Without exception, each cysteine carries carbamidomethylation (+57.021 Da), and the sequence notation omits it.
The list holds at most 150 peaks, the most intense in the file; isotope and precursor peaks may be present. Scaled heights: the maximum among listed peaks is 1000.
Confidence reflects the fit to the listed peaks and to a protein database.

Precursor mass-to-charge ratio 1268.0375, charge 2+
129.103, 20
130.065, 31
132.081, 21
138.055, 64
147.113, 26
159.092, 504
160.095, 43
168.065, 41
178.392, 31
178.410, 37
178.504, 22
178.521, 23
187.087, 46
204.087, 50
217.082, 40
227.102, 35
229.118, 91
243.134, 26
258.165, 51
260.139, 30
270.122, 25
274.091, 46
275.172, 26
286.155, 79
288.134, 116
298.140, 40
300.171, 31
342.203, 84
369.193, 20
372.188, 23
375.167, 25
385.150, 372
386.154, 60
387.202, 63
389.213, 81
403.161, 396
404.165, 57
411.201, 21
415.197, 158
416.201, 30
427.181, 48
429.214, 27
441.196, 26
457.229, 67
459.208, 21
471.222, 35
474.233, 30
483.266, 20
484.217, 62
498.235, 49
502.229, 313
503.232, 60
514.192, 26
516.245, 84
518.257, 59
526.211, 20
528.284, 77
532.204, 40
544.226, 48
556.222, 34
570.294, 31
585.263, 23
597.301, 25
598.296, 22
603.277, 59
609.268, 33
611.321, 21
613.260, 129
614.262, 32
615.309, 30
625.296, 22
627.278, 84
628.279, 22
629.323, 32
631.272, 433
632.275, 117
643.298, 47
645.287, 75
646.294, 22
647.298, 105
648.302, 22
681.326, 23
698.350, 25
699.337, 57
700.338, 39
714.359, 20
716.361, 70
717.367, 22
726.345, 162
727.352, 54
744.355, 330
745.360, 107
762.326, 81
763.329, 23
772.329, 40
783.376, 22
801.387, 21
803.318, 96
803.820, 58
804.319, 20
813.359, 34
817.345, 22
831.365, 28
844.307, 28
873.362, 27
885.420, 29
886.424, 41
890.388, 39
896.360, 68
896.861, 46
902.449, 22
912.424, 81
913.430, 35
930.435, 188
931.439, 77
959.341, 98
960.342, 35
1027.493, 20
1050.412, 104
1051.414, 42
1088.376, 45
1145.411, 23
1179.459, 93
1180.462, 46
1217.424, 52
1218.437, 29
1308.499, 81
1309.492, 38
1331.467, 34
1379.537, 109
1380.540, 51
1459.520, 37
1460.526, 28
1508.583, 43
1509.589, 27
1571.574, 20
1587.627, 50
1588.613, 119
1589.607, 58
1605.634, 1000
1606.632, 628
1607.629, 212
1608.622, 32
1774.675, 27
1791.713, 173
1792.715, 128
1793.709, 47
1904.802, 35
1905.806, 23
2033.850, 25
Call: DTWVELWPEAEECQDEENQK (99%)
Calculated mass: 2534.0544 Da | Error: +2.4 ppm | Share of listed intensity explained: 81% | Bond coverage: 18 of 19 | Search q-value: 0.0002 | Protein: Complement C3 (C3, Q2UVX4) | Location: 1623-1642 | Neutral mass: 2534.060 Da | Order not shown by the fragments: D1-T2
Fragment annotation: 147.113 (y1); 275.172 (y2); 389.213 (y3); 518.257 (y4); 647.298 (y5); 762.326 (y6); 890.388 (y7); 1050.412 (y8); 1179.459 (y9); 1308.499 (y10); 1379.537 (y11); 1508.583 (y12); 1605.634 (y13); 803.318 (y13^2); 1791.713 (y14); 896.360 (y14^2); 1904.802 (y15); 2033.850 (y16); 217.082 (b2); 403.161 (b3); 502.229 (b4); 631.272 (b5); 744.355 (b6); 930.435 (b7); 1027.493 (b8); 129.103 (y1-H2O); 372.188 (y3-NH3); 873.362 (y7-NH3); 1587.627 (y13-H2O); 1588.613 (y13-NH3); 1774.675 (y14-NH3); 385.150 (b3-H2O); 484.217 (b4-H2O); 613.260 (b5-H2O); 726.345 (b6-H2O); 912.424 (b7-H2O); 375.167 (a3); 474.233 (a4); 603.277 (a5); 716.361 (a6); 227.102 (int. PE); 229.118 (int. VE); 243.134 (int. EL); 260.139 (int. TW-CO); 270.122 (int. TW-H2O); 286.155 (int. WV); 288.134 (int. TW); 298.140 (int. PEA); 300.171 (int. LW); 342.203 (int. VEL); 369.193 (int. TWV-H2O); 387.202 (int. TWV); 411.201 (int. ELW-H2O); 415.197 (int. WVE); 427.181 (int. PEAE); 429.214 (int. ELW); 516.245 (int. TWVE); 528.284 (int. WVEL); 556.222 (int. PEAEE); 159.092 (immonium W); 160.095 (immonium W 13C); 386.154 (b3-H2O 13C); 404.165 (b3 13C); 416.201 (int. WVE 13C); 503.232 (b4 13C); 614.262 (b5-H2O 13C); 632.275 (b5 13C); 648.302 (y5 13C); 717.367 (a6 13C); 727.352 (b6-H2O 13C); 745.360 (b6 13C); 763.329 (y6 13C); 803.820 (y13^2 13C); 804.319 (y13^2 13C2); 896.861 (y14^2 13C); 913.430 (b7-H2O 13C); 931.439 (b7 13C); 1051.414 (y8 13C); 1180.462 (y9 13C); 1309.492 (y10 13C); 1380.540 (y11 13C); 1509.589 (y12 13C); 1589.607 (y13-NH3 13C); 1606.632 (y13 13C); 1607.629 (y13 13C2); 1608.622 (y13 13C3); 1792.715 (y14 13C); 1793.709 (y14 13C2); 1905.806 (y15 13C)

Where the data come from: Organisms in this study: Homo sapiens and Mus musculus. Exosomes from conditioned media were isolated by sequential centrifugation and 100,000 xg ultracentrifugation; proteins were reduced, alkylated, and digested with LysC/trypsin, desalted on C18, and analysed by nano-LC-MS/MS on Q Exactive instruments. Peptides were produced with trypsin as the protease. The fragments were produced by HCD.